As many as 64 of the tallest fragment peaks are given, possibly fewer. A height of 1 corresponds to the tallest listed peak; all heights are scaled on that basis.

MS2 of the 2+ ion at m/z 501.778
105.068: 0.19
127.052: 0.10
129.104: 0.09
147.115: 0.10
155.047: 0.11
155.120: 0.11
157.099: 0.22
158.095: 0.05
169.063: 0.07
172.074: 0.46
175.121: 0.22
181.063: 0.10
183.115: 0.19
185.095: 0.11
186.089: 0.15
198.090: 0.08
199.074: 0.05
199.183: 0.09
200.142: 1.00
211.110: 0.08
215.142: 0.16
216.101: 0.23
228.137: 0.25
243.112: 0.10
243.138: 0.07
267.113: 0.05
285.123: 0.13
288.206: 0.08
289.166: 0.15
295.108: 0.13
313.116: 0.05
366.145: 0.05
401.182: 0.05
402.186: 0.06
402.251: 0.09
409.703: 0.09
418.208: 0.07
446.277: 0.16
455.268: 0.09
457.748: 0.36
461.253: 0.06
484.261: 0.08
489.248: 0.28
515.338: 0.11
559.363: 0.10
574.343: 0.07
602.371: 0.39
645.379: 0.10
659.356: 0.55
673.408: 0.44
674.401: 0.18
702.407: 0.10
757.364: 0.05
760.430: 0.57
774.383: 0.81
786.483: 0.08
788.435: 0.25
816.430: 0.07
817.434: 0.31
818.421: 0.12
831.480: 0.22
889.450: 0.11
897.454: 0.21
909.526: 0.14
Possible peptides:
1. GNASASLNLR - secure, 99%
Modified residues: none
Molecular formula: C40H71N15O15
Calculated mass: 1001.5254 Da
Bonds covered: 8 of 9
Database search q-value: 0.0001
Order not fixed by the main ion series: G1-N2
Peaks accounted for:
mz,ion
175.121,y(1)
288.206,y(2)
402.251,y(3)
515.338,y(4)
602.371,y(5)
673.408,y(6)
831.480,y(8)
172.074,b(2)
243.112,b(3)
401.182,b(5)
158.095,y(1)-NH3
155.047,b(2)-NH3
313.116,b(4)-NH3
Likely interfering peptide: NLDGLAENR [z=2] - b(2) 228.137, y(2) 289.166, y(3) 418.208, y(4) 489.248, y(6) 659.356, y(7) 774.383

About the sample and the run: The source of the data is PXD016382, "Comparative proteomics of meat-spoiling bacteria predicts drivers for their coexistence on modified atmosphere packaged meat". Conditions of this sample: material: bacterial cells; medium: meat simulation medium; time: exponential growth phase. Enzymatic digestion was performed using trypsin. The fragmentation method was HCD, and the measurements were made on Q Exactive HF-X.